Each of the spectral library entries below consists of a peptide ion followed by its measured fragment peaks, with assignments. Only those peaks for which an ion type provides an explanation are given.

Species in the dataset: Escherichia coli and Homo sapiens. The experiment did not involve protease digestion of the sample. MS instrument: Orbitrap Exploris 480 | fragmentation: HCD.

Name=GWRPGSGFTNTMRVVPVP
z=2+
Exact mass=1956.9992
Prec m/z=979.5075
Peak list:
> 112.087,80 <imm R-17>
> 116.071,188 <y1>
> 120.081,179 <imm F>
> 159.092,111 <imm W>
> 197.129,582 <y2-18>
> 215.139,73 <y2>
> 216.115,126 <a2>
> 244.108,282 <b2>
> 312.192,239 <y3>
> 372.214,100 <a3>
> 383.182,93 <b3-17>
> 400.209,999 <b3>
> 411.264,47 <y4>
> 581.281,57 <b11^2>
> 716.331,175 <b13-17^2>
> 722.376,96 <y14-18^2>
> 724.846,183 <b13^2>
> 765.870,179 <b14-17^2>
> 774.384,114 <b14^2>
> 779.909,128 <y15^2>
> 797.470,56 <y7>
> 814.912,44 <b15-18^2>
> 815.403,129 <b15-17^2>
> 823.916,258 <b15^2>
> 849.443,161 <y16-17^2>
> 857.960,54 <y16^2>
> 858.461,84 <y16^2 isotope>
> 863.938,63 <b16-17^2>
> 864.433,78 <b16-17^2 isotope>
> 872.444,53 <b16^2>
> 913.466,87 <b17-17^2>
> 913.968,114 <b17-17^2 isotope>
> 921.977,353 <b17^2>
> 970.506,210 <precursor-18^2>
> 971.006,419 <precursor-17^2>
> 1060.507,57 <b10>
> 1113.609,46 <y10>
> 1317.688,47 <y12>
> 1530.745,44 <b14-17>
> 1558.804,488 <y15>
> 1629.802,176 <b15-17>
How sure: 0.99

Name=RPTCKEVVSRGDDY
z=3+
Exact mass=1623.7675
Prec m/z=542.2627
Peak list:
> 136.076,440 <imm Y>
> 169.098,52 <internal VS-18>
> 182.081,186 <y1>
> 187.108,75 <internal VS>
> 201.124,104 <internal EV-28>
> 229.118,48 <internal EV>
> 254.161,50 <b2>
> 349.177,284 <b6-18^2>
> 358.182,329 <b6^2>
> 407.716,295 <b7^2>
> 430.224,102 <a4>
> 458.218,215 <b4>
> 492.255,55 <b9-17^2>
> 536.256,56 <precursor-18^3>
> 536.590,85 <precursor-17^3>
> 569.285,51 <b5-17>
> 586.314,385 <b5>
> 664.843,74 <b12^2>
> 687.360,86 <a6>
> 712.290,721 <y6>
> 713.845,51 <b13-17^2>
> 715.356,348 <b6>
> 722.355,367 <b13^2>
> 786.427,51 <a7>
> 811.358,999 <y7>
> 814.418,95 <b7>
> 910.427,453 <y8>
> 1039.467,138 <y9>
How sure: 0.99